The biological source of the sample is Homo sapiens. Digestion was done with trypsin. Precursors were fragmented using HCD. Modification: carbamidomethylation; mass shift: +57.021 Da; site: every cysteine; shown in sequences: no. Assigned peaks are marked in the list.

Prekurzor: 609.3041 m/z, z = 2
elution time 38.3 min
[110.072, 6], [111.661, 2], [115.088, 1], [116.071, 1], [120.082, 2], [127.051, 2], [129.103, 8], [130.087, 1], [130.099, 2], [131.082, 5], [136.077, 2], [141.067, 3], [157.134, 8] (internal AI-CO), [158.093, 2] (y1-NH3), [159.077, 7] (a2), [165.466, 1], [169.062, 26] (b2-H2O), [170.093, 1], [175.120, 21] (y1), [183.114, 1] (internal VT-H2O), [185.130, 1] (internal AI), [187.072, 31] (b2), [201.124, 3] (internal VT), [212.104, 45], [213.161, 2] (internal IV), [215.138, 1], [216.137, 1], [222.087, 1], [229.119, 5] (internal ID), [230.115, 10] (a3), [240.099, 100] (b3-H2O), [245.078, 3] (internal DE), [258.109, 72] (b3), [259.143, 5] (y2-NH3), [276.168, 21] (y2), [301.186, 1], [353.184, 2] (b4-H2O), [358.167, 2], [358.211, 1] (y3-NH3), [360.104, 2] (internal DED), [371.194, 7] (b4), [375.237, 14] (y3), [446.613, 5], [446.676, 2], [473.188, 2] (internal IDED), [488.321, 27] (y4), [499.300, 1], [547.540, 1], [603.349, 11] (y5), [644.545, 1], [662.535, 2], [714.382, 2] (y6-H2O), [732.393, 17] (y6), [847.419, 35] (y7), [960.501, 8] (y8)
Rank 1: (+42.01)-GSAIDEDIVTR
How sure: 99%
Precursor error: +0.1 ppm; Bond coverage: 9 of 10; Protein: Torsin-1B (TOR1B, O14657); Protein positions: 296-306; Order not shown by the fragments: G1-S2